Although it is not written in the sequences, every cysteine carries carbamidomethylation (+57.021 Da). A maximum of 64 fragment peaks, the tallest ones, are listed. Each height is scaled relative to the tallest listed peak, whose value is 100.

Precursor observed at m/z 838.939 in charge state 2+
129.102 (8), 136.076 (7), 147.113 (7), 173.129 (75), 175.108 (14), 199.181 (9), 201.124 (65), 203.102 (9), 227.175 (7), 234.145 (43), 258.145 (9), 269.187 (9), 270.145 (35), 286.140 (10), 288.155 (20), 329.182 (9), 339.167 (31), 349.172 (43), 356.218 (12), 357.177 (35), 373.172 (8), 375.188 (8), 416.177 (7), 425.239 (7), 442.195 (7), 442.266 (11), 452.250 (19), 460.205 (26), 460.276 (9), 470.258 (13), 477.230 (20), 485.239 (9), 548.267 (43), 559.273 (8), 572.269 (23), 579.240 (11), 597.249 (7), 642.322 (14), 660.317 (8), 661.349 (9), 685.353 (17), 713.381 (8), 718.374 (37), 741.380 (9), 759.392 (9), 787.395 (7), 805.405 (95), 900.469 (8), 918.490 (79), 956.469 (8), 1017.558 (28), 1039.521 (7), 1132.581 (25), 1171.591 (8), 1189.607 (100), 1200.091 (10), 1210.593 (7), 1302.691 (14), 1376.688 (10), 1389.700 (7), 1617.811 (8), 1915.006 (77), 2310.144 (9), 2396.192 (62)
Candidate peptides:
1. SLSSLGDVISGLAQN(deam)SK (firm, 99%)
PTMs: deamidation on N15
Elemental formula: C70H121N19O28
Theoretical neutral mass: 1675.8628 Da
Bonds covered: 15 of 16
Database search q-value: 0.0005
Taxon: Trypanosoma brucei
Order not fixed by the main ion series: S1-L2
Peak labels:
129.10 y1-18
147.11 y1
173.13 a2
201.12 b2
234.15 y2
258.15 int. SLG
270.15 b3-18
286.14 int. LGD
288.16 b3
329.18 int. SGLA
349.17 y3
357.18 b4-18
373.17 int. SLGD
375.19 b4
460.21 y4-17
470.26 b5-18
477.23 y4
548.27 y5
660.32 b7
661.35 y6
718.37 y7
741.38 b8-18
759.39 b8
787.40 y8-18
805.41 y8
918.49 y9
1017.56 y10
1132.58 y11
1171.59 y12-18
1189.61 y12
1302.69 y13

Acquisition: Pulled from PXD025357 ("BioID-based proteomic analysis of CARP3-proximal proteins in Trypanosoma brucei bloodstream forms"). The sample was sourced from Trypanosoma brucei. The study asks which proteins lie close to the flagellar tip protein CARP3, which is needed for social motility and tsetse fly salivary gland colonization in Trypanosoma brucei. Experimental condition: material: cells; time: bloodstream form. The proteins were cleaved with trypsin. Spectra from Q Exactive. Processing: isotope clusters collapsed and converted to charge 1; other peaks left as measured.